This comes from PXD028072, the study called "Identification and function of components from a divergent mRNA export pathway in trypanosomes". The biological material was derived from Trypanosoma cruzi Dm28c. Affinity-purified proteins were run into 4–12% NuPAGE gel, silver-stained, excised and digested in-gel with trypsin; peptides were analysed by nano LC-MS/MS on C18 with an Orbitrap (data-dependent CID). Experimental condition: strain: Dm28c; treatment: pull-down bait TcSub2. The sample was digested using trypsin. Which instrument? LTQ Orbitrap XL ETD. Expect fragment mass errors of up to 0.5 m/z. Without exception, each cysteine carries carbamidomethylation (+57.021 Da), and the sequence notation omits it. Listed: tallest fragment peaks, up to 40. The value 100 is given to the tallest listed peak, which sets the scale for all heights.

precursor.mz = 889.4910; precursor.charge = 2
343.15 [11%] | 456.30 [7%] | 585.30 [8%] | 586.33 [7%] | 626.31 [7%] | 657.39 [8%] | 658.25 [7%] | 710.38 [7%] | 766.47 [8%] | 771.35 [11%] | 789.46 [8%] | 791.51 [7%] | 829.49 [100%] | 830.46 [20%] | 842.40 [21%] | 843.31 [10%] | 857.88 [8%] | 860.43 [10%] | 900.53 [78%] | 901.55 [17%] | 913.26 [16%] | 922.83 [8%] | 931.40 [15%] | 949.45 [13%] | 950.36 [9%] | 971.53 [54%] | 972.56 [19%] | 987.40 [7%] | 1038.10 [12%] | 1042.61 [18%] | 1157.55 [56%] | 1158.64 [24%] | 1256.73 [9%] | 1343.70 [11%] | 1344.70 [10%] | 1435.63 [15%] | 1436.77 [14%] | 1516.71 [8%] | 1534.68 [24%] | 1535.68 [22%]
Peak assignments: {"y3": 343.15, "y4": 456.30, "y7": 829.49, "y8": 900.53, "y9": 971.53, "y10": 1042.61, "y11": 1157.55, "y12": 1256.73, "y13": 1343.70, "b10": 949.45, "b14": 1435.63, "b15": 1534.68, "b8-H2O": 789.46, "b9-H2O": 860.43, "b10-H2O": 931.40, "b15-H2O": 1516.71, "y7 isotope": 830.46, "y8 isotope": 901.55, "b10 isotope": 950.36, "y9 isotope": 972.56, "y11 isotope": 1158.64, "y13 isotope": 1344.70, "b14 isotope": 1436.77, "b15 isotope": 1535.68}
Likeliest peptide: SFSISVDAAAPYIIVPK (99%)
Calculated mass: 1776.9662 Da
Precursor error: +0.7 ppm
Explained intensity: 79%
Backbone bonds with an ion: 10 of 16
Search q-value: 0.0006
From protein: Chorein N-terminal domain-containing protein (TCDM_08064, V5BHK6)
Residues: 784-800
Observed mass: 1776.967 Da
Residues the ladder does not order: S1-I4, P11-I13, P16-K17